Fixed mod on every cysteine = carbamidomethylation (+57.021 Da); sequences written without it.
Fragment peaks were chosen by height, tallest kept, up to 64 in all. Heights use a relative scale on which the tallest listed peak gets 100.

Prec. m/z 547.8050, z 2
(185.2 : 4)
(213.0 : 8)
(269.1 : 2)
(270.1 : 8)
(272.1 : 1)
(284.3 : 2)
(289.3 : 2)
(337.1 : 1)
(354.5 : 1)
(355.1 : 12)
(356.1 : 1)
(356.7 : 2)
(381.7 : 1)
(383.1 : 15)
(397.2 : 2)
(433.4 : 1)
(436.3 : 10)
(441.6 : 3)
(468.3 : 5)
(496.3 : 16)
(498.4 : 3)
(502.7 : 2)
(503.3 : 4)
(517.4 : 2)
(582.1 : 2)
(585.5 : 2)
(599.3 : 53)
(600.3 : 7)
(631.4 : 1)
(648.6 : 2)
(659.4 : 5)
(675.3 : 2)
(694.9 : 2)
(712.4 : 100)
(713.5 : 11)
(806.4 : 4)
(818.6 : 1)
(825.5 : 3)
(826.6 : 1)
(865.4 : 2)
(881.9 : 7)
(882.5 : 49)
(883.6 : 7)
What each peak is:
m/z 289.3: y2
m/z 436.3: y3
m/z 599.3: y4
m/z 712.4: y5
m/z 825.5: y6
m/z 882.5: y7
m/z 498.4: y8++
m/z 213.0: b2
m/z 270.1: b3
m/z 383.1: b4
m/z 496.3: b5
m/z 659.4: b6
m/z 806.4: b7
m/z 185.2: a2
m/z 468.3: a5
m/z 600.3: y4 iso1
m/z 713.5: y5 iso1
m/z 826.6: y6 iso1
m/z 883.6: y7 iso1
Matches:
1. VLGIIYM(+15.99)NR 0.99
Elemental formula: C49H83N13O13S | Calculated mass: 1093.5954 Da | Precursor mass error: +0.0 ppm | Share of listed intensity explained: 84% | Bond coverage: 7 of 8 | Measured neutral mass: 1093.595 Da | Stretches of unproven order: N8-R9

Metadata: Origin (species): Bacillus subtilis subsp. subtilis str. 168. Sample details: strain: 168; material: cells; medium: LB; extract: anti-FLAG affinity pull-down, in-gel tryptic digest. Cleavage enzyme: trypsin. The mass spectrometer was Q Exactive Plus. MS2 resolution: low (0.5 m/z tolerance).